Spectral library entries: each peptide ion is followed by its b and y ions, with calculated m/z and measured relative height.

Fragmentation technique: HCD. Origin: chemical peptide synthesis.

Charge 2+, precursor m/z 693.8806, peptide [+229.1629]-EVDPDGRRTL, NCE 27
359.213 (4)(b1)  389.251 (3)(y3)  407.730 (5)(y7²⁺)  458.281 (2)(b2)  514.778 (2)(y9²⁺)
573.308 (100)(b3)  577.809 (6)(b8²⁺)  602.373 (19)(y5)  628.333 (5)(b9²⁺)  785.388 (17)(b5)
814.453 (44)(y7)

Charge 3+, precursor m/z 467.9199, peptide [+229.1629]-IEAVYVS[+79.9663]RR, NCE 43
166.114 (4)(y2²⁺)  175.119 (66)(y1)  331.220 (4)(y2)  343.254 (30)(b1)  472.297 (100)(b2)
543.334 (85)(b3)  642.402 (18)(b4)

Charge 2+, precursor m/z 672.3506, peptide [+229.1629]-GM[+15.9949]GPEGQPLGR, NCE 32
175.119 (24)(y1)  232.140 (7)(y2)  287.192 (15)(b1)  434.227 (10)(b2)  442.277 (28)(y4)
491.249 (9)(b3)  627.357 (100)(y6)  717.344 (28)(b5)  774.365 (7)(b6)  853.453 (20)(y8)
902.424 (48)(b7)  910.474 (44)(y9)  1057.510 (2)(y10)  1112.561 (4)(b9)  1169.582 (8)(b10)

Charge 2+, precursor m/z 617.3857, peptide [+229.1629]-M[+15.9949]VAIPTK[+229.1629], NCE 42
376.276 (31)(y1)  377.206 (12)(b1)  476.274 (6)(b2)  477.323 (9)(y2)  547.311 (13)(b3)
574.376 (100)(y3)  660.395 (4)(b4)  687.460 (10)(y4)  758.497 (6)(y5)  857.566 (4)(y6)